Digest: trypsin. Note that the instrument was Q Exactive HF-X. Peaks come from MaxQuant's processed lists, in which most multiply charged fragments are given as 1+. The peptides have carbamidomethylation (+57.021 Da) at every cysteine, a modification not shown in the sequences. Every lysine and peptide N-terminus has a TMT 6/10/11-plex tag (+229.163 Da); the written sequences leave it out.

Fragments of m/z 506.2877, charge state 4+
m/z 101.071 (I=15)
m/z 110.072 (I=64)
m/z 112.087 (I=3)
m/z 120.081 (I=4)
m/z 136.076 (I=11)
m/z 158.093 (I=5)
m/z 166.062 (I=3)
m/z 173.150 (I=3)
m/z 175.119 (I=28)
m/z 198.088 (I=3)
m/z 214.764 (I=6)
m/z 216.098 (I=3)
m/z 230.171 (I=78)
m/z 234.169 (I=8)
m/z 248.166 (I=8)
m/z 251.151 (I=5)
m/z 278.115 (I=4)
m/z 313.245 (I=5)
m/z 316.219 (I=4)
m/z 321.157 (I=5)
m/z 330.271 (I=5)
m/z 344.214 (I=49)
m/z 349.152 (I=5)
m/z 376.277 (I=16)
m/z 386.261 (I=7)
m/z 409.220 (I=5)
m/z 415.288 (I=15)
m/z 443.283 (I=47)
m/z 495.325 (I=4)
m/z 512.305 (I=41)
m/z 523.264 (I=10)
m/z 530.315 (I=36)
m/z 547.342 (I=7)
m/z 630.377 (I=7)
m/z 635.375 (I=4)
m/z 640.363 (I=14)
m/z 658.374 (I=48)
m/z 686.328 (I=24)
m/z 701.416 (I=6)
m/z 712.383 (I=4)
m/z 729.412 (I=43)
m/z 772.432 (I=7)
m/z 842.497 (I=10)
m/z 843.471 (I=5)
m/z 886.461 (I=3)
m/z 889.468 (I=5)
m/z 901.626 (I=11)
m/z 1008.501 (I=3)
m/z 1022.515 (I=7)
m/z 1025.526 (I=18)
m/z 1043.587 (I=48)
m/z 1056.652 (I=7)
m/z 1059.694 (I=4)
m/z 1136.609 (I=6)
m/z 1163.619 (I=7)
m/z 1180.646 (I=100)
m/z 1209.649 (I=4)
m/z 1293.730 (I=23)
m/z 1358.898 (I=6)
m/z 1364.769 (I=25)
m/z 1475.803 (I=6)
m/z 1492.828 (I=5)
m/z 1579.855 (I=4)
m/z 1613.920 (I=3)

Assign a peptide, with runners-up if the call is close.
NVSQAIHKYNAYR (very strong)

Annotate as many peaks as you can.
101.071 (Q immonium), 110.072 (H immonium), 112.087 (R-NH3 immonium), 136.076 (Y immonium), 158.093 (y(1)-NH3), 175.119 (y(1)), 198.088 (int. SQ-H2O), 216.098 (int. SQ), 230.171 (cleaved tag), 251.151 (int. IH), 278.115 (int. YN), 316.219 (a(1)), 321.157 (y(2)-NH3), 344.214 (b(1)), 349.152 (int. YNA), 409.220 (y(3)), 415.288 (a(2)), 443.283 (b(2)), 495.325 (int. HK), 512.305 (b(3)-H2O), 523.264 (y(4)), 530.315 (b(3)), 630.377 (a(4)), 635.375 (int. KYN), 640.363 (b(4)-H2O), 658.374 (b(4)), 686.328 (y(5)), 701.416 (a(5)), 712.383 (b(5)-NH3), 729.412 (b(5)), 772.432 (int. HKYN), 842.497 (b(6)), 1043.587 (y(6)), 1163.619 (y(7)-NH3), 1180.646 (y(7)), 1293.730 (y(8)), 1364.769 (y(9)), 1475.803 (y(10)-NH3), 1492.828 (y(10)), 1579.855 (y(11)), 1613.920 (b(10))

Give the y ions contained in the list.
y1, y3, y4, y5, y6, y7, y8, y9, y10 and y11.